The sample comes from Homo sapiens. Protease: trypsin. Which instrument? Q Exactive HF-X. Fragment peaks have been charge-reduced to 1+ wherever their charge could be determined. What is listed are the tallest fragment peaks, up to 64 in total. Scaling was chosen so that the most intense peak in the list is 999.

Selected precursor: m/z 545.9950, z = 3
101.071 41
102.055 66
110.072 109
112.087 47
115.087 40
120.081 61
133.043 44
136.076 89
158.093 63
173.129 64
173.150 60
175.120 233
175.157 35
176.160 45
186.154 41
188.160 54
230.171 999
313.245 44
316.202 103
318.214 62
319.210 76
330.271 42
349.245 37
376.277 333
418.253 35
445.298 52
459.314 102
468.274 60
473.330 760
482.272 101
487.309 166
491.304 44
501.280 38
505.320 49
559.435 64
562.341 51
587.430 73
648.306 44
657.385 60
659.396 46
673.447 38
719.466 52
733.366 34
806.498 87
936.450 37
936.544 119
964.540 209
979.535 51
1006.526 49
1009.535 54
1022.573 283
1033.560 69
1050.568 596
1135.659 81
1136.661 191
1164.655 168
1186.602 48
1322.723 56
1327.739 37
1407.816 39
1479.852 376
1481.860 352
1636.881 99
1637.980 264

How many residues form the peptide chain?
8 residues long.

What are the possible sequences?
[TMT6plex]-K[TMT6plex]C[Carbamidomethyl]SESIPK[TMT6plex]
ID confidence: near certain, 98%

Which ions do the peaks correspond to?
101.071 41 ?
102.055 66 immonium E
110.072 109 ?
112.087 47 ?
115.087 40 ?
120.081 61 ?
133.043 44 immonium C(cam)
136.076 89 ?
158.093 63 ?
173.129 64 ?
173.150 60 ?
175.120 233 ?
175.157 35 ?
176.160 45 ?
186.154 41 ?
188.160 54 ?
230.171 999 intact tag
313.245 44 ?
316.202 103 ?
318.214 62 ?
319.210 76 ?
330.271 42 ?
349.245 37 ?
376.277 333 y1
418.253 35 ?
445.298 52 ?
459.314 102 ?
468.274 60 ?
473.330 760 y2
482.272 101 b4++
487.309 166 ?
491.304 44 ?
501.280 38 ?
505.320 49 ?
559.435 64 a1
562.341 51 ?
587.430 73 b1
648.306 44 ?
657.385 60 ?
659.396 46 ?
673.447 38 y4
719.466 52 a2
733.366 34 ?
806.498 87 a3
936.450 37 ?
936.544 119 ?
964.540 209 ?
979.535 51 ?
1006.526 49 ?
1009.535 54 ?
1022.573 283 a5
1033.560 69 ?
1050.568 596 b5
1135.659 81 ?
1136.661 191 ?
1164.655 168 ?
1186.602 48 ?
1322.723 56 ?
1327.739 37 ?
1407.816 39 ?
1479.852 376 ?
1481.860 352 ?
1636.881 99 ?
1637.980 264 ?

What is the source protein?
Poly [ADP-ribose] polymerase 1 (PARP1, P09874), residues 23 to 30.

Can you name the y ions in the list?
y1, y2 and y4.